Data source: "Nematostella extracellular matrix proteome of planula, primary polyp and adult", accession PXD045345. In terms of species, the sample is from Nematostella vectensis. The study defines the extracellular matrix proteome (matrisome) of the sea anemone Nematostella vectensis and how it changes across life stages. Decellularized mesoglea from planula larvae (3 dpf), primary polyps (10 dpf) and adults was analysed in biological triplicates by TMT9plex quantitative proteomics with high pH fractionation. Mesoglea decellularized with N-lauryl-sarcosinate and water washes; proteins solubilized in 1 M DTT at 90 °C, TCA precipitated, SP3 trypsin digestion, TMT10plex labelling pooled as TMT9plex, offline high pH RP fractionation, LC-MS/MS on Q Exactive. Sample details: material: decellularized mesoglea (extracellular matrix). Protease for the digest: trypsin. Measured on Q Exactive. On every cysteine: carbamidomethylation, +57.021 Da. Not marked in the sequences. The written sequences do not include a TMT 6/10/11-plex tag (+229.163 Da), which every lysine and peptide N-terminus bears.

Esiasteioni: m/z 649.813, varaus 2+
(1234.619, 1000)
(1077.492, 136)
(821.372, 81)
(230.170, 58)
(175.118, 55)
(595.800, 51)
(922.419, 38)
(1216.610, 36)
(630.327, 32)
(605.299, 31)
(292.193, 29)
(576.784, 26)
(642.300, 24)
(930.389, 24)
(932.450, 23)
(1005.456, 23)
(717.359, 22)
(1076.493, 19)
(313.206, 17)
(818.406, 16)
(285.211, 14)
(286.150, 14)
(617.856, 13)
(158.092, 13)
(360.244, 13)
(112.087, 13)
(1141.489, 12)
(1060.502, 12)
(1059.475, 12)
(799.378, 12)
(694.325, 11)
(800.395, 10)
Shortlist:
  M(+15.99)TSESTNQR (90%)
Modifications: oxidation on M1
Elemental formula: C47[13C]4H88N15[15N]O21S
Organism: Nematostella vectensis
Stretches of unproven order: S3-E4, S5-Q8
Explained peaks:
imm R-NH3: 112.087
y1-NH3: 158.092
y1: 175.118
tag ion: 230.170
y2-NH3: 286.150
y5: 605.299
b4-CH4SO: 630.327
b4: 694.325
b5-CH4SO: 717.359
b6-CH4SO: 818.406
y7: 821.372
y8: 922.419
b7-CH4SO: 932.450
b8-CH4SO: 1060.502